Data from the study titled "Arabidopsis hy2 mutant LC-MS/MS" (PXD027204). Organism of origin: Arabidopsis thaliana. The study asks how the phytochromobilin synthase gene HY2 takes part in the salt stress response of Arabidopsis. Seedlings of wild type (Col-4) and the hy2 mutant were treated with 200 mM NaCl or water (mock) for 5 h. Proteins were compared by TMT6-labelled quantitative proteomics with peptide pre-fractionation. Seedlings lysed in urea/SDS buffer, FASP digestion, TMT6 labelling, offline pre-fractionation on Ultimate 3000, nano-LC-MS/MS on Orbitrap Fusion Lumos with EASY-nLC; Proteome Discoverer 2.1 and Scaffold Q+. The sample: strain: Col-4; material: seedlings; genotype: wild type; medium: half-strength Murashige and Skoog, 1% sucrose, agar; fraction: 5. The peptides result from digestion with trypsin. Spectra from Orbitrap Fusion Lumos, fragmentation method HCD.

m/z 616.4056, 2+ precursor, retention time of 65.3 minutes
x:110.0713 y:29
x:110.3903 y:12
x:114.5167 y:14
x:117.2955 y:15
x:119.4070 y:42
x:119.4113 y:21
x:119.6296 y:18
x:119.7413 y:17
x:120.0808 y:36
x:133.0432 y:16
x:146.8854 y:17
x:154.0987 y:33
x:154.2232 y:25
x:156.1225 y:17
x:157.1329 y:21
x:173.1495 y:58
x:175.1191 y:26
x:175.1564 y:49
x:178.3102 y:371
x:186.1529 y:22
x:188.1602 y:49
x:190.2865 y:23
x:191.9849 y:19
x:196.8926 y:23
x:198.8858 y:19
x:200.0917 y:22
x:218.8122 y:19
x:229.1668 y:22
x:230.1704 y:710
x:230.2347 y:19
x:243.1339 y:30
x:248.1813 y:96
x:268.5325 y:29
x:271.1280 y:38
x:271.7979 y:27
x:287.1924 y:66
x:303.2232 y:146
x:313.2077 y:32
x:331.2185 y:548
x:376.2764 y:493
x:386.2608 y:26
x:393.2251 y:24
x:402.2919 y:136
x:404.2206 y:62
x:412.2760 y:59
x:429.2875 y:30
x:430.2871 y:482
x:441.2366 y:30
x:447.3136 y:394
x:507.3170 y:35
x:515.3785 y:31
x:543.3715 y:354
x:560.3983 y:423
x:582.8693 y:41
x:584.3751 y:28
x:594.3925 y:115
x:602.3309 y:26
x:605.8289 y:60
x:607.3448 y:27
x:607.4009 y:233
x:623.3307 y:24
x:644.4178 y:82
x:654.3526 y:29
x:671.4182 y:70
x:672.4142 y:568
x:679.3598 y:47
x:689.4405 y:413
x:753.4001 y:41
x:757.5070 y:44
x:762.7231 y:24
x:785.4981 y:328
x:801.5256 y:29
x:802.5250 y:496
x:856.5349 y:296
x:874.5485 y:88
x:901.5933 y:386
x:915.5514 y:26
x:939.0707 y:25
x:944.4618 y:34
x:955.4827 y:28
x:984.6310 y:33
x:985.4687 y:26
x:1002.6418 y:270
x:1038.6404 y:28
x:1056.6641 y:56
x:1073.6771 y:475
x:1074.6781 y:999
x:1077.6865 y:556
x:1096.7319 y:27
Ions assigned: y1 at 376.2764, y2 at 447.3136, y3 at 560.3983, y4 at 689.4405, y5 at 802.5250, y6 at 901.5933, b1 at 331.2185, b2 at 430.2871, b3 at 543.3715, b4 at 672.4142, b5 at 785.4981, b6 at 856.5349, b2-H2O at 412.2760, a1 at 303.2232, a2 at 402.2919, a3 at 515.3785, a4 at 644.4178, a5 at 757.5070, precursor-H2O++ at 607.4009, internal LE at 243.1339, cleaved tag at 230.1704
Sequence: [TMT6plex]-TVLELAK[TMT6plex]
How sure: 99%
Modified residues: a TMT 6/10/11-plex tag on the N-terminus and a TMT 6/10/11-plex tag on K7
Monoisotopic mass: 1230.7953 Da
Mass error: +1.1 ppm
Explained intensity: 58%
Backbone bonds with an ion: 6 of 6
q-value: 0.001
Observed mass: 1230.797 Da
Stretches of unproven order: none